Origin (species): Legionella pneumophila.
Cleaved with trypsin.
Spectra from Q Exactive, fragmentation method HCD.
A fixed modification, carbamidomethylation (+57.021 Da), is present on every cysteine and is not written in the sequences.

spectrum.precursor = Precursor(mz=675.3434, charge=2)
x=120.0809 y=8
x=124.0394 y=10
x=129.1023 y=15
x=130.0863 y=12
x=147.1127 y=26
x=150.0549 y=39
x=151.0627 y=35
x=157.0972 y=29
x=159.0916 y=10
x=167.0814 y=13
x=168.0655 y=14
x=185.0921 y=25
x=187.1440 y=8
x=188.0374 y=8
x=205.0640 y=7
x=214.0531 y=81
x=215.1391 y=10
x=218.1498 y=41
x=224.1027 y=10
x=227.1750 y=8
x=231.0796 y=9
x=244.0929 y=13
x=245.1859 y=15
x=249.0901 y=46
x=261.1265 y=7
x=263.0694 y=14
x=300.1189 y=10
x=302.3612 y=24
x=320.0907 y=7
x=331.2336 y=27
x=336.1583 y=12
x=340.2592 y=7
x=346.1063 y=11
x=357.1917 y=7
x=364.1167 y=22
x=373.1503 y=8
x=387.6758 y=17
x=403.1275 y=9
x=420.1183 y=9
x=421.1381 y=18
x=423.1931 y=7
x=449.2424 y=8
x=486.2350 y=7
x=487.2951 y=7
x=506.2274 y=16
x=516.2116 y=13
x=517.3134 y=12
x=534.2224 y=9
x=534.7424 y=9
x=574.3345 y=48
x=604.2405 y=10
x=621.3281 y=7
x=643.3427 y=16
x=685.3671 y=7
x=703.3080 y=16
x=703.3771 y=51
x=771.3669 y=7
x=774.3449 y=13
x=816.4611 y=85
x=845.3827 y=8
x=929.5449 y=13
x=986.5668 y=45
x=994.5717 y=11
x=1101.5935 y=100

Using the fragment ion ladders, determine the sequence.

Charge 2+ and m/z 675.3434 put the neutral mass of the precursor at 1348.672 Da.

For the y series, read from the C-terminus and start from water plus a proton (19.018):
y1 147.1127: +128.0949 = K
y2 218.1498: +71.0371 = A
y3 331.2336: +113.0838 = L/I
y4 517.3134: +186.0798 = W
y5 574.3345: +57.0211 = G
y6 703.3771: +129.0426 = E
y7 816.4611: +113.0840 = L/I
y8 929.5449: +113.0838 = L/I
y9 986.5668: +57.0219 = G
y10 1101.5935: +115.0267 = D
What remains between the final y ion and the whole peptide (MH+)? 248.09 = a gap that could be M(+15.99) + T

Here is the b series, read from the N-terminus and starting from a proton (1.007):
b2 249.0901: +248.0828 = a gap that could be M(+15.99) + T
b3 364.1167: +115.0266 = D
b4 421.1381: +57.0214 = G
b5 534.2224: +113.0843 = L/I

These steps get as far as [gap 248.0828]DGLLEGWLAK, leaving the gaps open. Read L as L or I.

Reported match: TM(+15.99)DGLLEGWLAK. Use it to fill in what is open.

248.0828 = TM(+15.99) (calculated 248.083)
The peptide's calculated mass is 1348.670 Da.

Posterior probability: 99%
Interpreted peaks: y1 at 147.1127 | y2 at 218.1498 | y3 at 331.2336 | y4 at 517.3134 | y5 at 574.3345 | y6 at 703.3771 | y7 at 816.4611 | y8 at 929.5449 | y9 at 986.5668 | y10 at 1101.5935 | b2 at 249.0901 | b3 at 364.1167 | b4 at 421.1381 | b5 at 534.2224 | y1-H2O at 129.1023 | y1-NH3 at 130.0863 | y6-H2O at 685.3671 | b2-CH4SO at 185.0921 | b2-H2O at 231.0796 | b3-CH4SO at 300.1189 | b3-H2O at 346.1063 | b4-H2O at 403.1275 | b5-H2O at 516.2116 | a5 at 506.2274 | prec-CH4SO(2+) at 643.3427 | int(LL) at 227.1750 | int(M(+15.99)D) at 263.0694 | int(M(+15.99)DG) at 320.0907 | int(GWL) at 357.1917 | int(EGW) at 373.1503 | int(LEGW) at 486.2350 | imm(W) at 159.0916